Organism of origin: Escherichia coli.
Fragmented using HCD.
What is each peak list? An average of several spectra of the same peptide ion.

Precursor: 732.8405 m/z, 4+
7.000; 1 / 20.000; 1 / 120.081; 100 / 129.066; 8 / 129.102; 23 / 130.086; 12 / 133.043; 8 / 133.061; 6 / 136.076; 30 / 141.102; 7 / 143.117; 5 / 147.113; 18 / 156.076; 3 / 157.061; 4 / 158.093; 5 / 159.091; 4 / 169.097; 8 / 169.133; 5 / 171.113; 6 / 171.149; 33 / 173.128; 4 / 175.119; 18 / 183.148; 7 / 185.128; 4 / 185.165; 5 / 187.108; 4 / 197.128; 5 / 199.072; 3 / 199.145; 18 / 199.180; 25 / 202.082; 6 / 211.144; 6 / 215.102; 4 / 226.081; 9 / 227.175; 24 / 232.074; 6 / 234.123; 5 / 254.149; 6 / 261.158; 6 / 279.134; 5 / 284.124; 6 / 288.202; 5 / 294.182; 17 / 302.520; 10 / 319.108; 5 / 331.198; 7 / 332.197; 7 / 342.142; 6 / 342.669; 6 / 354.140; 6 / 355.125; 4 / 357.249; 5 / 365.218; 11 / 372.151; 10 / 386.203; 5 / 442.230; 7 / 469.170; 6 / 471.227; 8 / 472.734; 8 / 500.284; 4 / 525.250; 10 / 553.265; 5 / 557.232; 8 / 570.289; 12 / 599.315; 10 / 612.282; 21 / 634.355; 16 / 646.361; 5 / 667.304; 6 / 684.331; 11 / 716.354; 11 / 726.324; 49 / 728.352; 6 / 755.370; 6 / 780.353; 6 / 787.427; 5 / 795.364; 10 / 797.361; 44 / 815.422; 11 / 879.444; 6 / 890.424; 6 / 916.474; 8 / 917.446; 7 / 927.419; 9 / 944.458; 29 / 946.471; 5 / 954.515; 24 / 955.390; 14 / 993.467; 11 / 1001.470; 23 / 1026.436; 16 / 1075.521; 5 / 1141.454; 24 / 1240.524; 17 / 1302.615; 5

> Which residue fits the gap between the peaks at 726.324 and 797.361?
Gap: 71.037 | Match: alanine (A) | Residue mass: 71.037

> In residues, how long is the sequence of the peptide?
26 residues in total.

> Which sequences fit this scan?
VVDQQNAGDPAYRPMVENFANSC[Carbamidomethyl]AFK (99%)

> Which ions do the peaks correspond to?
y1 (147.113) | y2 (294.182) | y3 (365.218) | y4 (525.250) | y5 (612.282) | y6 (726.324) | y7 (797.361) | y17++ (1001.470) | b2 (199.145) | b4 (442.230) | b5 (570.289) | b6 (684.331) | b7 (755.370) | b9 (927.419) | y1-H2O (129.102) | y1-NH3 (130.086) | b5-NH3 (553.265) | b6-NH3 (667.304) | b8-NH3 (795.364) | a2 (171.149) | internal AG (129.066) | internal PA-CO (141.102) | internal PA (169.097) | internal VD-CO (187.108) | internal NS (202.082) | internal VD (215.102) | internal C[Carbamidomethyl]A (232.074) | internal DPA (284.124) | internal SC[Carbamidomethyl]A (319.108) | internal DQQ (372.151) | internal VDQQ (471.227) | internal PAYRPM (716.354) | F immonium (120.081) | C(cam) immonium (133.043) | Y immonium (136.076)

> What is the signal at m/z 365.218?
m/z 365.218, ion y3, the last 3 residues (AFK), charge 1+.

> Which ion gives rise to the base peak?
m/z 120.081 is identified as F immonium, representing the immonium ion of phenylalanine.

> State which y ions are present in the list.
y1, y2, y3, y4, y5, y6, y7 and y17.

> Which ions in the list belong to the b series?
b2, b4, b5, b6, b7 and b9.